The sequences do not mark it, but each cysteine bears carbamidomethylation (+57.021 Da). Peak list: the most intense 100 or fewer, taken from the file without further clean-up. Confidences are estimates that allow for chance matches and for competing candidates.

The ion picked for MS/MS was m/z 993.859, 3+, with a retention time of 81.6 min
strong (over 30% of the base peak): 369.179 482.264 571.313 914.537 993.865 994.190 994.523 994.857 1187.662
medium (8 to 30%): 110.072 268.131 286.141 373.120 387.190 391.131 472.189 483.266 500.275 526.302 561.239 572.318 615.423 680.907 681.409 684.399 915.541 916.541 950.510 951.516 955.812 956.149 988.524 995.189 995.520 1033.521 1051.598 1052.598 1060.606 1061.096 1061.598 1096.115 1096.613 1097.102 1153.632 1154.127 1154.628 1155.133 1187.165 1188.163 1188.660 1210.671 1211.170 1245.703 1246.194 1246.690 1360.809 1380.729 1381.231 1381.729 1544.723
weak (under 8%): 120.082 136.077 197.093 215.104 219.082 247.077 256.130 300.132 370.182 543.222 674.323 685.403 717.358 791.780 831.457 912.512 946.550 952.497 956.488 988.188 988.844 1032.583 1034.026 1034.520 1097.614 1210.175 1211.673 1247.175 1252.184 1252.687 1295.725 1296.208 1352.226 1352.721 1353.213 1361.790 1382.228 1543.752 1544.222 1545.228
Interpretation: DMGSVALDAGTAKDSLSPVLHPSDLILTR [99%]
Modifications: none
Bond coverage: 11 of 28
Organism: Homo sapiens
Residues the ladder does not order: D1-M2, G3-S4, G10-S17, P18-L20, P22-D24, L25-R29
Peak identities: y5 615.423 | y8 914.537 | y9 1051.598 | y9 2+ 526.302 | y12 1360.809 | y12 2+ 680.907 | y20 2+ 1060.606 | y21 2+ 1096.115 | y22 2+ 1153.632 | y23 2+ 1210.175 | y24 2+ 1245.703 | b2 247.077 | b4 391.131 | b6 561.239 | b7 674.323 | b21 2+ 1033.521 | b4-H2O 373.120 | b5-H2O 472.189 | b6-H2O 543.222 | a2 219.082 | prec 3+ 993.865 | immonium H 110.072 | y12 2+ M+1 681.409 | y8 M+1 915.541 | y8 M+2 916.541 | b21 2+ M+1 1034.026 | b21 2+ M+2 1034.520 | y9 M+1 1052.598 | y21 2+ M+1 1096.613 | y22 2+ M+1 1154.127 | y22 2+ M+2 1154.628 | y22 2+ M+3 1155.133 | y23 2+ M+1 1210.671 | y23 2+ M+2 1211.170 | y23 2+ M+3 1211.673 | y24 2+ M+1 1246.194 | y24 2+ M+2 1246.690

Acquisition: The sample under study is from Homo sapiens. Conditions of this sample: extract: whole proteome; method: triplex SILAC (light/medium/heavy), basic reversed-phase fractionation, Q Exactive; silac mix: light DMSO, medium lenalidomide 1 uM, heavy lenalidomide 10 uM; fraction: 16. The digesting enzyme was trypsin. The spectra were recorded with HCD fragmentation.